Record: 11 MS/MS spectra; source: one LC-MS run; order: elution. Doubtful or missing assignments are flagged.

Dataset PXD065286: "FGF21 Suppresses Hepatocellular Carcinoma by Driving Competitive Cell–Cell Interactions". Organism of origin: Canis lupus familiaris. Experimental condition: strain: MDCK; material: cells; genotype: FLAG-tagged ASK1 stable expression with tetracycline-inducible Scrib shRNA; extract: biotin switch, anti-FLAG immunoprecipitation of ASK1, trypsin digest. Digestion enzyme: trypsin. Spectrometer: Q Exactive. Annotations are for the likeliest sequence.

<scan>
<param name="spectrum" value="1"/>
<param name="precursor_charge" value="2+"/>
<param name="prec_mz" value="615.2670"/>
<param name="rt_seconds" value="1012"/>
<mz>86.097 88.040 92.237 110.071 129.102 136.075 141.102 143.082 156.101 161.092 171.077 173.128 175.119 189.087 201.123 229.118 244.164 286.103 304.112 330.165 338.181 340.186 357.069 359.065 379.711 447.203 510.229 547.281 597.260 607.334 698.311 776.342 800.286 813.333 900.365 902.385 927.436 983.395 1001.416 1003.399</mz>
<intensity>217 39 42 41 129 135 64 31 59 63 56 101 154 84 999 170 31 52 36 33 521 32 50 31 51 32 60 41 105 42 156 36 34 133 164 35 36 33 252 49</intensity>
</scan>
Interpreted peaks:
mz,ion
175.119,y1
338.181,y2
510.229,y4
597.260,y5
698.311,y6
813.333,y7
900.365,y8
1001.416,y9
229.118,b2
330.165,b3
983.395,y9-H2O
88.040,a1
201.123,a2
161.092,internal TS-CO
171.077,internal TS-H2O
189.087,internal TS
286.103,internal TSD-H2O
304.112,internal TSD
86.097,imm L/I
136.075,imm Y
Possible identities:
  DITSDTSGDYR - 99%

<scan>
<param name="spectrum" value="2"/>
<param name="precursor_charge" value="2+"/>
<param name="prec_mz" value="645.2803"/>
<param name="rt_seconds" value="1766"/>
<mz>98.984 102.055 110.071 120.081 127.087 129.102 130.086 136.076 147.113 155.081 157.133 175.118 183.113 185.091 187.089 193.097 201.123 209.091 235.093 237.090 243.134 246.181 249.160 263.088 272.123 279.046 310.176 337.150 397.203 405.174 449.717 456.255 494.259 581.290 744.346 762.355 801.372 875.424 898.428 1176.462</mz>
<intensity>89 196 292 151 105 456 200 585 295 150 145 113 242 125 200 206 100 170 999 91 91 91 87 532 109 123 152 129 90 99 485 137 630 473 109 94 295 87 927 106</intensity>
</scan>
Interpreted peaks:
mz,ion
147.113,y1
310.176,y2
397.203,y3
494.259,y4
581.290,y5
744.346,y6
801.372,y7
898.428,y8
449.717,y8^2
1176.462,y10
263.088,b2
129.102,y1-H2O
130.086,y1-NH3
235.093,a2
127.087,internal PG-CO
155.081,internal PG
185.091,internal SP
272.123,internal SPS
279.046,internal C[+45.9877]E
405.174,internal PGYS
102.055,imm E
136.076,imm Y
Possible identities:
  IC[+45.9877]EPGYSPSYK - 90%

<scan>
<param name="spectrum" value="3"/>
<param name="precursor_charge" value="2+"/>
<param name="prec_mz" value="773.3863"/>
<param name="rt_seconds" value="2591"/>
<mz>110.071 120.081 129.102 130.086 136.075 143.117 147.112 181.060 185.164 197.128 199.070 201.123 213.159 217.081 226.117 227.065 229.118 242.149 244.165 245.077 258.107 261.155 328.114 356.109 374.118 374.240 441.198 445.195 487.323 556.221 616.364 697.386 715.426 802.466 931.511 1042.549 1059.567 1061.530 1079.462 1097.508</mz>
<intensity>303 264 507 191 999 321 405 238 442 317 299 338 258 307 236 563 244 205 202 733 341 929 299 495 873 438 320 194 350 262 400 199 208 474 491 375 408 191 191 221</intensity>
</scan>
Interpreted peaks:
mz,ion
147.112,y1
261.155,y2
374.240,y3
487.323,y4
616.364,y5
715.426,y6
802.466,y7
931.511,y8
1059.567,y9
245.077,b2
374.118,b3
129.102,y1-H2O
130.086,y1-NH3
1042.549,y9-NH3
227.065,b2-H2O
356.109,b3-H2O
217.081,a2
201.123,internal VE-CO
229.118,internal VE
242.149,internal IQ
258.107,internal QE
445.195,internal ESVE
Possible identities:
  EDEIQESVEIINK - 99%

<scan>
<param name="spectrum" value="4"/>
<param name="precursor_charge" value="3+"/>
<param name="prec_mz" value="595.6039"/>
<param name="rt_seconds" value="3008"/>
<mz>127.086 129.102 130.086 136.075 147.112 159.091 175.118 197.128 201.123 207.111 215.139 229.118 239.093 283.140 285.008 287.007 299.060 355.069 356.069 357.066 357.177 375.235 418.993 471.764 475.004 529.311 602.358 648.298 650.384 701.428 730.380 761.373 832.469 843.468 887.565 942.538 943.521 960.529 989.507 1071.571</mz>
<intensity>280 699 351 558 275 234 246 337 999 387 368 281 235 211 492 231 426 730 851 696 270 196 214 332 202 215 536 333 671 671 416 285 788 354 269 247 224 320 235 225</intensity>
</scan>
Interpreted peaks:
mz,ion
147.112,y1
650.384,y5
375.235,y6^2
129.102,y1-H2O
130.086,y1-NH3
136.075,imm Y
Possible identities:
  DDPHAC[+45.9877]YSTVFDKLK - 60%

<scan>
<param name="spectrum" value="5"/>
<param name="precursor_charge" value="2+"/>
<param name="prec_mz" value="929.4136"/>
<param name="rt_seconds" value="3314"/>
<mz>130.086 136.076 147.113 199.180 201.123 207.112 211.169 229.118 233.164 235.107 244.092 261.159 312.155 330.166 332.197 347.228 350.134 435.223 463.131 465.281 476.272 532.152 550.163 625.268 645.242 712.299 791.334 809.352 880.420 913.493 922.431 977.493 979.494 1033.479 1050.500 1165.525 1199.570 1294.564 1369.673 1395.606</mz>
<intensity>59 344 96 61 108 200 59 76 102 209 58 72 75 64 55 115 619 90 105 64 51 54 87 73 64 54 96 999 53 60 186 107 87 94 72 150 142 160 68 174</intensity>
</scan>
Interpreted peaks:
mz,ion
147.113,y1
347.228,y3
476.272,y4
625.268,y5
712.299,y6
809.352,y7
922.431,y8
1050.500,y9
1165.525,y10
1294.564,y11
1395.606,y12
235.107,b2
350.134,b3
130.086,y1-NH3
791.334,y7-H2O
1033.479,y9-NH3
207.112,a2
201.123,internal SL
229.118,internal DL
244.092,internal DQ
312.155,internal DLT-H2O
330.166,internal DLT
463.131,internal PSC[+45.9877]E
550.163,internal PSC[+45.9877]ES
136.076,imm Y
Possible identities:
  YADLTEDQLPSC[+45.9877]ESLK - 90%

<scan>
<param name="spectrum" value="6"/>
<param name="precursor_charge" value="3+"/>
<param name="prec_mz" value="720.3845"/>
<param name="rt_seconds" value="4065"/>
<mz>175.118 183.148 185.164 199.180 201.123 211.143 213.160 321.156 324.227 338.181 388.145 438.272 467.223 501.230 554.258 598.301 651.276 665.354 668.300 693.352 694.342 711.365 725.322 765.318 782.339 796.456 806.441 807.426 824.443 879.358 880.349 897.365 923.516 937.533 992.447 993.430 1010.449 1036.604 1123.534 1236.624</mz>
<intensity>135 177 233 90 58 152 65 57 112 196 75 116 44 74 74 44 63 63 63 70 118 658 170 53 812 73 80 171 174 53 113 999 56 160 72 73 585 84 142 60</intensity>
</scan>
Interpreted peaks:
mz,ion
175.118,y1
338.181,y2
467.223,y3
554.258,y4
668.300,y5
725.322,y6
782.339,y7
897.365,y8
1010.449,y9
1123.534,y10
1236.624,y11
213.160,b2
923.516,b9
1036.604,b10
321.156,y2-NH3
651.276,y5-NH3
765.318,y7-NH3
879.358,y8-H2O
992.447,y9-H2O
993.430,y9-NH3
185.164,a2
183.148,internal PL-CO
211.143,internal PL
324.227,internal PLL
388.145,internal NTGD
438.272,internal PLLN
Possible identities:
  LVPLLNTGDIIIDGGNSEYR - 99%

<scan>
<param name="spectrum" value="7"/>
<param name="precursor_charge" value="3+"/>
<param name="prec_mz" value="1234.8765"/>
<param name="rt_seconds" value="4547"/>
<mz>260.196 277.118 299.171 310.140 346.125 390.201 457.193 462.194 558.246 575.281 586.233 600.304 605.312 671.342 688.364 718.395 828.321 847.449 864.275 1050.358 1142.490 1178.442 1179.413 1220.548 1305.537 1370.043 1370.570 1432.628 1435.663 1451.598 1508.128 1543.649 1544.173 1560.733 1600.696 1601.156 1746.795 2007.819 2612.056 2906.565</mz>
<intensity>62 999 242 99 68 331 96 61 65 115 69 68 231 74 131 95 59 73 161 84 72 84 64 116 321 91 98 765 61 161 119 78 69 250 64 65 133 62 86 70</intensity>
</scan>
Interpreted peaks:
mz,ion
260.196,y2
605.312,y5
718.395,y6
1220.548,y10
1432.628,y12
1560.733,y13
1746.795,y14
1305.537,y21^2
1451.598,y23^2
1508.128,y24^2
1543.649,y25^2
277.118,b2
390.201,b3
688.364,b6
2007.819,y16-NH3
600.304,b5-NH3
671.342,b6-NH3
299.171,internal INA
346.125,internal SEE
457.193,internal EPTE
586.233,internal PTEEE
Possible identities:
  FEIINAIYEPTEEEC[+45.9877]EWKPDEEDEISEELK - 90%

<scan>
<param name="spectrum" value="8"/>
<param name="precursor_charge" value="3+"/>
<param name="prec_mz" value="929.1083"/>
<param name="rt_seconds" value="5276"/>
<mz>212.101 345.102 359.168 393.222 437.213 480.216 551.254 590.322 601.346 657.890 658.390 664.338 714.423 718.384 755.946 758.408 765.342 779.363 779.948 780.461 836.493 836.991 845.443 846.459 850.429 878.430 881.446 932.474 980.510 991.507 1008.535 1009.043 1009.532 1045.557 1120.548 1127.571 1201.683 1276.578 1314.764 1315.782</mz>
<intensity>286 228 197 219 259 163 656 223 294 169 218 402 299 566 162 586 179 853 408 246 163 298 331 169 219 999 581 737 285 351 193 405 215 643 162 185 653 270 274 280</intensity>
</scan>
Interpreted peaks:
mz,ion
393.222,y3
718.384,y6
881.446,y7
980.510,y8
1276.578,y10
Possible identities:
  YFAGNLASGGAAGATSLC[+45.9877]FVYPLDFAR - 60%

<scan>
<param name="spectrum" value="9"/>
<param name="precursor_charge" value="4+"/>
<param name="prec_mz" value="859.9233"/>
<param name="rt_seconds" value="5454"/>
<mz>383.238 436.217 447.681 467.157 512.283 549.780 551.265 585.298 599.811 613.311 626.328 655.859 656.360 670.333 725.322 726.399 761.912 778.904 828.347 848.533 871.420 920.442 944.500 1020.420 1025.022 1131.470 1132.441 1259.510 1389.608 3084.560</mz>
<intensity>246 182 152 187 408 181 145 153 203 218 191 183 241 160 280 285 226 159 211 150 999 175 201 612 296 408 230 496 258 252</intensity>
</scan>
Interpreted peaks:
mz,ion
383.238,y3
512.283,y4
871.420,y7
436.217,y7^2
1020.420,y8
1389.608,y11
828.347,b7
613.311,b11^2
726.399,b13^2
761.912,b14^2
1259.510,y10-NH3
725.322,internal PFDEHV
Possible identities:
  DLGEEHFKGLVLIAFSQYLQQC[+45.9877]PFDEHVK - 90%

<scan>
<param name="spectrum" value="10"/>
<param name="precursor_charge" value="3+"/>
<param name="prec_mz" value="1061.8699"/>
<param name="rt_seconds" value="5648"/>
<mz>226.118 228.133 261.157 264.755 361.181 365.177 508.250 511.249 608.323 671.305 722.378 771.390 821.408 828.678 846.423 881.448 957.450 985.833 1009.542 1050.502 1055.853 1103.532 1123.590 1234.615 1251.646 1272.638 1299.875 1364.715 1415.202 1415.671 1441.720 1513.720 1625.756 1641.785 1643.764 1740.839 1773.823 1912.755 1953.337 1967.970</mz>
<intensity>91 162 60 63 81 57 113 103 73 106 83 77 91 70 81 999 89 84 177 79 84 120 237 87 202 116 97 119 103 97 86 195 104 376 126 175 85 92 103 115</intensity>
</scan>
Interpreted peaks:
mz,ion
361.181,y3
508.250,y4
671.305,y5
881.448,y7
1009.542,y8
1123.590,y9
1251.646,y10
1364.715,y11
1513.720,y12
1641.785,y13
821.408,y13^2
1740.839,y14
1967.970,y16
985.833,y25^3
771.390,b7
1103.532,b10
722.378,b13^2
1234.615,y10-NH3
511.249,b5-H2O
1055.853,prec-H2O^3
228.133,internal LN
261.157,internal FL
Possible identities:
  EVKGDLENAFLNLVQC[+45.9877]IQNKPLYFADR - 90%

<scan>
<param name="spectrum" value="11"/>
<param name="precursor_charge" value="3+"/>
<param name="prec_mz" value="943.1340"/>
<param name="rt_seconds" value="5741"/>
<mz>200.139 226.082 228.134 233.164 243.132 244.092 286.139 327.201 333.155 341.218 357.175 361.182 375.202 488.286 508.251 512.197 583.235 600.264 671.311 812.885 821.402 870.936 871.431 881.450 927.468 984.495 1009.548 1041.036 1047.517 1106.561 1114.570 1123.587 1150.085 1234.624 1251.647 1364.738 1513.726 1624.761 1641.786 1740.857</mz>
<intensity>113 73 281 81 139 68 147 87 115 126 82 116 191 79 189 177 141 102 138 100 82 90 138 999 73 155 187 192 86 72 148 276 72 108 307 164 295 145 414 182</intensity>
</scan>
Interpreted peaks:
mz,ion
361.182,y3
508.251,y4
671.311,y5
881.450,y7
1009.548,y8
1123.587,y9
1251.647,y10
1364.738,y11
1513.726,y12
1641.786,y13
821.402,y13^2
1740.857,y14
870.936,y14^2
927.468,y15^2
984.495,y16^2
1041.036,y17^2
1114.570,y18^2
1150.085,y19^2
286.139,b3
600.264,b6
1106.561,y9-NH3
1234.624,y10-NH3
1624.761,y13-NH3
812.885,y13-NH3^2
512.197,b5-NH3
583.235,b6-NH3
200.139,internal LN-CO
226.082,internal EN-H2O
228.134,internal LN
243.132,internal LE
244.092,internal EN
327.201,internal NLV
333.155,internal NAF
341.218,internal LNL
357.175,internal LEN
375.202,internal FLN
488.286,internal FLNL
871.431,y14^2 iso1
Possible identities:
  GDLENAFLNLVQC[+45.9877]IQNKPLYFADR - 90%